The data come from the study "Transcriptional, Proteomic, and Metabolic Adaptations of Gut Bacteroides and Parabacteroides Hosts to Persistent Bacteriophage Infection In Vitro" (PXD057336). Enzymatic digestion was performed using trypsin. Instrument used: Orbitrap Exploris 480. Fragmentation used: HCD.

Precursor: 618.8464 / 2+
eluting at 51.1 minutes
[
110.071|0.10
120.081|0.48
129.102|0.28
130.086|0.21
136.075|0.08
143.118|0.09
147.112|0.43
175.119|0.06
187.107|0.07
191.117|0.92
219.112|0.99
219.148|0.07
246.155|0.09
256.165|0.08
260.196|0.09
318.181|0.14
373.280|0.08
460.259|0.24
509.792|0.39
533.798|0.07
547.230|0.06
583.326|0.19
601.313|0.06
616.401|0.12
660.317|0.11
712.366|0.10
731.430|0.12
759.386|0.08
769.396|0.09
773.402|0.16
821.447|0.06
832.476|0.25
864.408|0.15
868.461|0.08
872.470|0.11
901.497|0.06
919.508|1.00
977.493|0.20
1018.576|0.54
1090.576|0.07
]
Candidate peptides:
#1 AFVSTDKDLIK: 0.99
PTMs: none | Elemental formula: C56H93N13O18 | Calculated mass: 1235.6762 Da | Precursor mass error: +1.7 ppm | Precursor neutral mass: 1235.678 Da
Explained peaks: 147.112 (y1), 260.196 (y2), 373.280 (y3), 616.401 (y5), 731.430 (y6), 832.476 (y7), 919.508 (y8), 460.259 (y8 2+), 1018.576 (y9), 509.792 (y9 2+), 583.326 (y10 2+), 219.112 (b2), 318.181 (b3), 864.408 (b8), 977.493 (b9), 1090.576 (b10), 129.102 (y1-H2O), 130.086 (y1-NH3), 901.497 (y8-H2O), 191.117 (a2), 187.107 (internal VS), 120.081 (F immonium)